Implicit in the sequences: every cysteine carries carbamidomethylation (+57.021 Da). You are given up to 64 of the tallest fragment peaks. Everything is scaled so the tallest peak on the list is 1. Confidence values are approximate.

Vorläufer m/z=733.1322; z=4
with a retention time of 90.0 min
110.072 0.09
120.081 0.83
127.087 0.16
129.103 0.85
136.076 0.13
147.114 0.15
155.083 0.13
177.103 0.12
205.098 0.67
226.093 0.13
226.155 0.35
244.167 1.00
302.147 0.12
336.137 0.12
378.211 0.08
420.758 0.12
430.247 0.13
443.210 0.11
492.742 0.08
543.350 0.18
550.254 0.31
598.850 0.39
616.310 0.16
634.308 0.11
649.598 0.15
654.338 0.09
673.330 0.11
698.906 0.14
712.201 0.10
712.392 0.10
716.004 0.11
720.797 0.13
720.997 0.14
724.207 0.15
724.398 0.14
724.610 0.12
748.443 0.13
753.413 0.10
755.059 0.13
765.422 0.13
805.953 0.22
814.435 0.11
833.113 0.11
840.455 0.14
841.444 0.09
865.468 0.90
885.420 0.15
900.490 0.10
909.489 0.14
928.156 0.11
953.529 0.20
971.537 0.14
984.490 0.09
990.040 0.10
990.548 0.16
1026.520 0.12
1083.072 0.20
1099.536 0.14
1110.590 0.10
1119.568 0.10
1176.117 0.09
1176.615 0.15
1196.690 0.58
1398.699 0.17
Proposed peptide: FGMPGFKGEGPDVDVSLPKAELDVSLPK
Conf.: 99%
Modifications: none
Elemental formula: C133H209N31O41S
Calculated mass: 2928.4943 Da
Precursor error: +1.8 ppm
Explained intensity: 64%
Bond coverage: 14 of 27
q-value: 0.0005
Precursor neutral mass: 2928.500 Da
Labelled peaks: 120.081 = imm(F); 127.087 = internal PG-CO; 129.103 = y1-H2O; 147.114 = y1; 155.083 = internal PG; 177.103 = a2; 205.098 = b2; 226.155 = y2-H2O; 244.167 = y2; 336.137 = b3; 430.247 = internal PGFK; 543.350 = y5; 598.850 = y11^2; 616.310 = internal PGFKGE; 698.906 = y13^2; 748.443 = y14^2; 805.953 = y15^2; 833.113 = y24^3; 865.468 = y25^3; 928.156 = y27^3; 953.529 = y9-H2O; 971.537 = y9; 990.040 = y19^2; 990.548 = y19^2 isotope; 1083.072 = y21^2; 1196.690 = y11

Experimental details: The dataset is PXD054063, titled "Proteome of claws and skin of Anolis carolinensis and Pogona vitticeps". Species listed for the study: Anolis carolinensis and Pogona vitticeps. Recorded for this sample: material: back skin. The protein sample was treated with trypsin for digestion. Which instrument and fragmentation? Orbitrap Exploris 480 and HCD.